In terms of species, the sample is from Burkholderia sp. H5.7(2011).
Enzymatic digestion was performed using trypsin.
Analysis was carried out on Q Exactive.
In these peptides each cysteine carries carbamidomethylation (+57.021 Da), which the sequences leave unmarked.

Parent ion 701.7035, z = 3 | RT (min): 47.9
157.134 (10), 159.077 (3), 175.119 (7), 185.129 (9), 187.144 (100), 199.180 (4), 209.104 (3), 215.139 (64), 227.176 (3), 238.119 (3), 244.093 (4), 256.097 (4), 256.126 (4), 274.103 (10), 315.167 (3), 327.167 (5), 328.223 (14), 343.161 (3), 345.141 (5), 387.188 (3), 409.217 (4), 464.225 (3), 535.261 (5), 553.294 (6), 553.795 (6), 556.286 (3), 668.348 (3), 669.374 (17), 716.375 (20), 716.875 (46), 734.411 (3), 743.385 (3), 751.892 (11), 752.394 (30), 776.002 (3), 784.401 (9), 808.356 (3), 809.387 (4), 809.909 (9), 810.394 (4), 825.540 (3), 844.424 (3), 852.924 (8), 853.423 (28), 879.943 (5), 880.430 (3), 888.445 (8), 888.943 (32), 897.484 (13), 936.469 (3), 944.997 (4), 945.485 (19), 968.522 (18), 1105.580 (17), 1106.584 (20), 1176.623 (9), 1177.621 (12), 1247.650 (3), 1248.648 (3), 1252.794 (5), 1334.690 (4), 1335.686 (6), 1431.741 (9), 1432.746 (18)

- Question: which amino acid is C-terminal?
  Arginine [R].

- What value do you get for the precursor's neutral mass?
  By the relation M = (m/z − 1.00728) × 3, M is 2102.089 Da.

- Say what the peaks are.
  175.12 is y1 +R, 409.22 is y3 +AY, 556.29 is y4 +F, 669.37 is y5 +L, 897.48 is y7 +VE, 968.52 is y8 +A, 1105.58 is y9 +H, 553.29 is y9++, 1176.62 is y10 +A, 1247.65 is y11 +A, 1334.69 is y12 +S, 1431.74 is y13 +P, 716.38 is y13++, 751.89 is y14++ +A, 852.92 is y16++ +SD, 888.45 is y17++ +A, 215.14 is b2 +TL, 328.22 is b3 +L, 743.39 is y14-NH3++, 936.47 is y18-NH3++, 187.14 is a2, 157.13 is int(LA-CO), 159.08 is int(AS), 185.13 is int(LA), 199.18 is int(LL-CO), 209.10 is int(AH), 227.18 is int(LL), 274.10 is int(ASD), 327.17 is int(APSA), 345.14 is int(ASDA), 387.19 is int(LASD), 464.23 is int(PSAAH), 535.26 is int(PSAAHA), 553.80 is y9++ isotope, 1106.58 is y9 isotope, 1177.62 is y10 isotope, 1248.65 is y11 isotope

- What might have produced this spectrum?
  {"TLLASDAPSAAHAVELFAYR": 0.99}